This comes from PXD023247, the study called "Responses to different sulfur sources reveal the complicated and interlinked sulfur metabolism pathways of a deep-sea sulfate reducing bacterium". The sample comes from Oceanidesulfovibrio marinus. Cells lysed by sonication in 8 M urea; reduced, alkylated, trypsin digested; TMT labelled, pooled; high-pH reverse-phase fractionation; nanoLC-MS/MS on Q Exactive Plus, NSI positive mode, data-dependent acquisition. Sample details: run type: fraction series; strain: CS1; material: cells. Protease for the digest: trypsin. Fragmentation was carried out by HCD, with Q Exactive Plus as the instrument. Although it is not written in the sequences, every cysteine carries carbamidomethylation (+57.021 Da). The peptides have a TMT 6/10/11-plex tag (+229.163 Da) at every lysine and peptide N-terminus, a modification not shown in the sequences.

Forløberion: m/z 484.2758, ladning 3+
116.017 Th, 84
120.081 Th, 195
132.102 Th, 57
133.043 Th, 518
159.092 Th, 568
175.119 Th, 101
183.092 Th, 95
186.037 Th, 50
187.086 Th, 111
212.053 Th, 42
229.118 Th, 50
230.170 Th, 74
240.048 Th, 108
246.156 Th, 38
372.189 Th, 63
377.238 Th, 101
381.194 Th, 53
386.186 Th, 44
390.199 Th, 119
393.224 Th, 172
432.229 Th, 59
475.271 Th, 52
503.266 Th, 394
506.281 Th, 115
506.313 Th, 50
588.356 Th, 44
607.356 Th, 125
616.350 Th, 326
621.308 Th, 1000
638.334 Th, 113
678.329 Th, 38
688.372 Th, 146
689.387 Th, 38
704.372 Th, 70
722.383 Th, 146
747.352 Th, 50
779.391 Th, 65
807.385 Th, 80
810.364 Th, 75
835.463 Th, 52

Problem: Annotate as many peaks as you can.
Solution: 120.081 (Imm-F) | 175.119 (y1) | 230.170 (tag ion) | 246.156 (y2) | 393.224 (y3) | 432.229 (b2) | 475.271 (a3) | 503.266 (b3) | 506.313 (y4) | 588.356 (a4) | 607.356 (y5) | 616.350 (b4) | 704.372 (y6-H2O) | 722.383 (y6) | 835.463 (y7)

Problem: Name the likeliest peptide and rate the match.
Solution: DSAILDTLFAR, probability 99%

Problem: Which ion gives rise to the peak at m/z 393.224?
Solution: mz=393.224; ion=y3; description=the last 3 residues (FAR), charge 1+

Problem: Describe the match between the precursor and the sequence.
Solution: A theoretical m/z of 484.2750 puts the error at +1.7 ppm.

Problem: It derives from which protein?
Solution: ABC transporter substrate-binding protein (E8L03_02155, A0ABX6NB33), residues 305 to 315; the same sequence is also encoded elsewhere (other genes: 1).

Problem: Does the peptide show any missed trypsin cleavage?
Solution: Zero missed sites.